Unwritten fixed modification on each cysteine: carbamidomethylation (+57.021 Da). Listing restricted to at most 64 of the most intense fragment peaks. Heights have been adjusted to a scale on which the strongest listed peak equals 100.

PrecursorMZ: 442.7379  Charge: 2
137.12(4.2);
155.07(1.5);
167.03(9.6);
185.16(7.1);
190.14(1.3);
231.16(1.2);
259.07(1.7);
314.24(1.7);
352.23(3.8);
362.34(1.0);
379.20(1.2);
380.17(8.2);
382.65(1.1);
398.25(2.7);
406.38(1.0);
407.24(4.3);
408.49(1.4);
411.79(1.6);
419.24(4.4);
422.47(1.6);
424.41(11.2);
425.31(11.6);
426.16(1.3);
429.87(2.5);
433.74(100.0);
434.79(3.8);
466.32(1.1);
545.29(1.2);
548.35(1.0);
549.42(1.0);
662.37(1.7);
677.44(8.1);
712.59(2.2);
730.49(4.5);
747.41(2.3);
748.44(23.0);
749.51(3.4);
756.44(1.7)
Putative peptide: K[Label:13C(6)15N(2)]AEETYK[Label:13C(6)15N(2)]
Confidence: 99%
Backbone bonds with an ion: 3 of 6
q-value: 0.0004
Protein: Uncharacterized protein (NWMN_0364, A0A0H3K685)
Location: 61-67
Protein's organism: Staphylococcus aureus
Labelled peaks:
137.12(4.2) "y1-H2O";
155.07(1.5) "?";
167.03(9.6) "?";
185.16(7.1) "?";
190.14(1.3) "?";
231.16(1.2) "?";
259.07(1.7) "?";
314.24(1.7) "?";
352.23(3.8) "?";
362.34(1.0) "?";
379.20(1.2) "?";
380.17(8.2) "?";
382.65(1.1) "?";
398.25(2.7) "?";
406.38(1.0) "?";
407.24(4.3) "?";
408.49(1.4) "?";
411.79(1.6) "?";
419.24(4.4) "y3";
422.47(1.6) "?";
424.41(11.2) "?";
425.31(11.6) "?";
426.16(1.3) "?";
429.87(2.5) "?";
433.74(100.0) "precursor-H2O^2+";
434.79(3.8) "?";
466.32(1.1) "?";
545.29(1.2) "?";
548.35(1.0) "?";
549.42(1.0) "?";
662.37(1.7) "?";
677.44(8.1) "y5";
712.59(2.2) "b6-H2O";
730.49(4.5) "?";
747.41(2.3) "?";
748.44(23.0) "y6";
749.51(3.4) "y6 M+1";
756.44(1.7) "?"

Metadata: Organism(s): Staphylococcus aureus subsp. aureus str. Newman. Digestion was done with trypsin. Fragmentation technique: CID. Fragment tolerance: 0.5 m/z.